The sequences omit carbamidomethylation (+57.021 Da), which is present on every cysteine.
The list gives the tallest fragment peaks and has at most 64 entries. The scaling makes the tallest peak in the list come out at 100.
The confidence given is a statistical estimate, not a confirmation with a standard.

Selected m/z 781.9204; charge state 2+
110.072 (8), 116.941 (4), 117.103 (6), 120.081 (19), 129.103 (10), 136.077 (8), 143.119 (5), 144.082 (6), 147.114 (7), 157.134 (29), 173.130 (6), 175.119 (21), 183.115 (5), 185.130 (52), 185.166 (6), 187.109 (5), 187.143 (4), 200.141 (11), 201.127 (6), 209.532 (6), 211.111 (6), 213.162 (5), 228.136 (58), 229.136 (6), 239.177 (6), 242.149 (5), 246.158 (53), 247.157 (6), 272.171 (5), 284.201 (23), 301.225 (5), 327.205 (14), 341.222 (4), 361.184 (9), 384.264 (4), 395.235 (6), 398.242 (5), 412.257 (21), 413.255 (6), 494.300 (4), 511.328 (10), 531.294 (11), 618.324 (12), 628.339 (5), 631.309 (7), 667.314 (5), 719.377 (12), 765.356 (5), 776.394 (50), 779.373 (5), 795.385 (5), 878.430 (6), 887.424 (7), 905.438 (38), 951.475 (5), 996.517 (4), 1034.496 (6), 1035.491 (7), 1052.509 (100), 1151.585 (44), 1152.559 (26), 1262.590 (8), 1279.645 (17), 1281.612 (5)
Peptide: AIVQVFEGTSGIDAR - firm
Modifications: none
Elemental formula: C68H111N19O23
Calculated monoisotopic mass: 1561.8100 Da
Mass error: +10.4 ppm
Matched intensity: 76%
Bond coverage: 12 of 14
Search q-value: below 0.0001
From protein: V-type proton ATPase subunit B, kidney isoform (ATP6V1B1, P15313)
Taxon: Homo sapiens
Observed mass: 1561.826 Da
Order not fixed by the main ion series: A1-I2, G11-I12
Fragment matches:
  1052.509 y10+
  228.136 VQ internal
  246.158 y2+
  185.130 b2+
  776.394 y8+
  1151.585 y11+
  905.438 y9+
  157.134 a2+
  284.201 b3+
  175.119 y1+
  412.257 b4+
  120.081 immonium F
  1279.645 y12+
  327.205 VQV internal
  618.324 y6+
  719.377 y7+
  200.141 VQ-CO internal
  531.294 y5+
  511.328 b5+
  361.184 y3+
  1262.590 y12-NH3+
  887.424 y9-H2O+
  631.309 y12-H2O++
  1035.491 y10-NH3+
  1034.496 y10-H2O+
  185.166 IV-CO internal
  395.235 b4-NH3+
  213.162 IV internal
  384.264 a4+
  494.300 b5-NH3+
  341.222 IVQ internal

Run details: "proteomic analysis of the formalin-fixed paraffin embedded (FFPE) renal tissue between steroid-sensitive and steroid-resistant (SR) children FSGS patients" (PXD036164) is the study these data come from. The biological material was derived from Homo sapiens. Recorded for this sample: material: kidney biopsy, formalin-fixed paraffin-embedded; clinical group: focal segmental glomerulosclerosis (children). Protease for the digest: trypsin. Instrument used: Q Exactive HF. Fragmentation used: HCD.